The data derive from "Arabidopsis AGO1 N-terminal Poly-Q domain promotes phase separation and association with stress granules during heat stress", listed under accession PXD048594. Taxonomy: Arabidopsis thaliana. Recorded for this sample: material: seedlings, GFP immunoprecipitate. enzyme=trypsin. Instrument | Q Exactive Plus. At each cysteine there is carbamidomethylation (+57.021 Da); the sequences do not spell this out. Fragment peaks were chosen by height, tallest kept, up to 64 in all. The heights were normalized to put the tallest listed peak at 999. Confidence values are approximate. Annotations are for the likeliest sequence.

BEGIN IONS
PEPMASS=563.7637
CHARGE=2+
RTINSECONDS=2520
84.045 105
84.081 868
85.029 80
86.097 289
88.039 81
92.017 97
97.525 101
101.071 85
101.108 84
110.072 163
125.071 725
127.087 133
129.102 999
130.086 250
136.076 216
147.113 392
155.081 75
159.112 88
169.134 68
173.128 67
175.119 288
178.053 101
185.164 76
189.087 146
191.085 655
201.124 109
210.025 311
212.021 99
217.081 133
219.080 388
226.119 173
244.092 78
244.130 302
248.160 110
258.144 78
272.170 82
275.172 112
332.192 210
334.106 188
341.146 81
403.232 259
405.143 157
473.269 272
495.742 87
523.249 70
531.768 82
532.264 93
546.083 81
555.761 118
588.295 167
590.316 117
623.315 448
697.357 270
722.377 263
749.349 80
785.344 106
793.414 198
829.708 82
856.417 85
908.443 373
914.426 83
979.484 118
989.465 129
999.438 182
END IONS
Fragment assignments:
129.102  y1-H2O
84.081  imm. K-NH3
191.085  a2
623.315  y6
147.113  y1
219.080  b2
908.443  y9
722.377  y7
403.232  y4
130.086  y1-NH3
136.076  imm. Y
332.192  y3
793.414  y8
334.106  b3
405.143  b4
979.484  y10
275.172  y2
84.045  imm. Q-NH3
101.071  imm. Q
101.108  imm. K
531.768  parent-CH4SO(2+)
341.146  b4-CH4SO
88.039  imm. D
258.144  y2-NH3
155.081  b2-CH4SO
Proposed peptide: M(+15.99)ADAVGYAGQK
Estimated confidence: 99%
Formula: C47H75N13O17S | Theoretical neutral mass: 1125.5125 Da | Explained intensity: 54% | Bonds covered: 9 of 10 | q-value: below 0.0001 | Organism: Arabidopsis thaliana | Precursor neutral mass: 1125.513 Da | Order not shown by the fragments: G6-Y7